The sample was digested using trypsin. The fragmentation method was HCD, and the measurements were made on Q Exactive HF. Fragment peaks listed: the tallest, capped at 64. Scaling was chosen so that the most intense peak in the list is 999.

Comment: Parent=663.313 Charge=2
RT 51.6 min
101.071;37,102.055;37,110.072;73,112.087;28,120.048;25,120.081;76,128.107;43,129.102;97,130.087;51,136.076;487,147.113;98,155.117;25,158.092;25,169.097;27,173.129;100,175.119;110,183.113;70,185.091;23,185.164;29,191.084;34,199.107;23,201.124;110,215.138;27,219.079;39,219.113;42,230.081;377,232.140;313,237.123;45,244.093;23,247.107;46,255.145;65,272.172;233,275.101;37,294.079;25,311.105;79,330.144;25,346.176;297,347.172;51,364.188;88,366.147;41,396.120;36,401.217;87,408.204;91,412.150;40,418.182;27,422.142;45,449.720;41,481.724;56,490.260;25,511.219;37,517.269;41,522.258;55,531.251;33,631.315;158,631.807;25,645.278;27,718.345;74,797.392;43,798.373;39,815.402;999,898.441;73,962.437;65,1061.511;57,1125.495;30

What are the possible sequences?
{"VTYM(ox)PSNGIDGR": "near certain, 99%"}

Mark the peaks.
y8 = 815.402, immonium Y = 136.076, y2 = 232.140, b3-H2O = 346.176, y6 = 631.315, y1 = 175.119, b2 = 201.124, a2 = 173.129, y8++ = 408.204, b3 = 364.188, int(YM(ox)) = 311.105, y7 = 718.345, y9-CH4SO = 898.441, b2-H2O = 183.113, y9 = 962.437, y9++ = 481.724, y3 = 347.172, y8-H2O = 797.392, y5 = 517.269, y9-CH4SO++ = 449.720, y8-NH3 = 798.373, b4 = 511.219, y10 = 1125.495, immonium R-NH3 = 112.087, y3-NH3 = 330.144, y1-NH3 = 158.092, int(PS) = 185.091

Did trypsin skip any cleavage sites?
There are none.

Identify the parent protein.
Sodium/potassium-transporting ATPase subunit beta-1 (nkb-1, Q93235, Caenorhabditis elegans), residues 242 to 253.

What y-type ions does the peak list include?
y1, y2, y3, y5, y6, y7, y8, y9 and y10.

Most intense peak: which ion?
The ion at m/z 815.402 is y8, corresponding to the last 8 residues (PSNGIDGR), charge 1+.